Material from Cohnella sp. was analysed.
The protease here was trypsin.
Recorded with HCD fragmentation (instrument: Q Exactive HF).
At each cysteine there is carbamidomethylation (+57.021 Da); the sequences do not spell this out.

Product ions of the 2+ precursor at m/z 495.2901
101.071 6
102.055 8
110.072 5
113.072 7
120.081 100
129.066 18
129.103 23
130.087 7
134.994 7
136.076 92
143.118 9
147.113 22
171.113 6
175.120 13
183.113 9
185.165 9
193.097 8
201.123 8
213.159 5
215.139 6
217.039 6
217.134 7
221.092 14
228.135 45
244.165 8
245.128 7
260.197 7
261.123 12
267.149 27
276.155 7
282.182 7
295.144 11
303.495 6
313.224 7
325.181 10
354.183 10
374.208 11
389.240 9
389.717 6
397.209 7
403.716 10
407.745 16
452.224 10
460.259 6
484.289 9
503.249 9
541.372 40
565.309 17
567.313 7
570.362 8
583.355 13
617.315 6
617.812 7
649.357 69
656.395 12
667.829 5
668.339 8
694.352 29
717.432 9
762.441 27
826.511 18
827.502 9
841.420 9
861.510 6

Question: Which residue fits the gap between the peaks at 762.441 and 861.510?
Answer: A residue mass of 99.068, that of valine (V), matches the observed gap of 99.069.

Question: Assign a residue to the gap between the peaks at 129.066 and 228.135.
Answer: A gap of 99.069 fits valine (V), residue mass 99.068.

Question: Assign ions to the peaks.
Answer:
y1 +K	147.113
y2 +E	276.155
y3 +L	389.240
y5 +PY	649.357
y5^2	325.181
y6 +L	762.441
y7 +V	861.510
b2 +AG	129.066
b3 +V	228.135
y1-H2O	129.103
y1-NH3	130.087
a2	101.071
internal LPY	374.208
internal PYLE	503.249
immonium E	102.055
immonium Y	136.076

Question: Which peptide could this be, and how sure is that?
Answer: AGVLPYLEK
P(correct): 99%
Likely co-fragmented peptide: FFELYNR, 2+, precursor 494.75. Ions: y1 175.120, b2 295.144, y3 452.224, y4 565.309, y5 694.352, y6 841.420